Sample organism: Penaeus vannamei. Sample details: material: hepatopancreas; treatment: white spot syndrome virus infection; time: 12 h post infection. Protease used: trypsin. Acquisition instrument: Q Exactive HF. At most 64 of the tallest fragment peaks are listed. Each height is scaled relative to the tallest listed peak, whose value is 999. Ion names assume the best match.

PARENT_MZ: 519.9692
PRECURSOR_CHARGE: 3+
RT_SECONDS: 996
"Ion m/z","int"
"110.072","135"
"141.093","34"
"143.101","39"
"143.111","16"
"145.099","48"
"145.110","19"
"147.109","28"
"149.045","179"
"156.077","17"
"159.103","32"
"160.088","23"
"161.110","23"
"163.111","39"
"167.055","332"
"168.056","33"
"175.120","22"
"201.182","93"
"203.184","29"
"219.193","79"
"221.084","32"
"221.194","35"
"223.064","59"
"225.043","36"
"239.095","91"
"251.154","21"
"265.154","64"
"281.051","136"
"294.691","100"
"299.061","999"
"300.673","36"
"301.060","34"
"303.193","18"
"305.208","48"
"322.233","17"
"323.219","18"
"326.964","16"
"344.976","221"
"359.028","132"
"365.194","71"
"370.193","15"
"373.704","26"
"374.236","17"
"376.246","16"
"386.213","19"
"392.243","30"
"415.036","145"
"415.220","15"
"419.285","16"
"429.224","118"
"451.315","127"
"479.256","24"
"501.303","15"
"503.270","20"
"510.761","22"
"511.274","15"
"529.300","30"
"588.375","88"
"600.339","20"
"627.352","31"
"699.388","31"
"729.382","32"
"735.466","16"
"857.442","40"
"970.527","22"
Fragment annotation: 451.32 y1 +K[iTRAQ8plex], 588.38 y2 +H, 294.69 y2^2, 392.24 b1 +[iTRAQ8plex]-S, 529.30 b2 +H, 265.15 b2^2, 600.34 b3 +A, 300.67 b3^2, 729.38 b4 +E, 365.19 b4^2, 857.44 b5 +Q, 429.22 b5^2, 970.53 b6 +L, 501.30 a2, 110.07 immonium H
Top candidate: [iTRAQ8plex]-SHAEQLHK[iTRAQ8plex]
Match probability: 99%
Could also be: none
Modified residues: an iTRAQ 8-plex tag on the N-terminus and an iTRAQ 8-plex tag on K8 | Chemical formula: C54[13C]14H112N20[15N]2O19 | Intensity explained: 21% | Bonds covered: 7 of 7 | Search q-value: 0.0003 | Species: Penaeus vannamei | Neutral mass: 1556.886 Da | Stretches of unproven order: none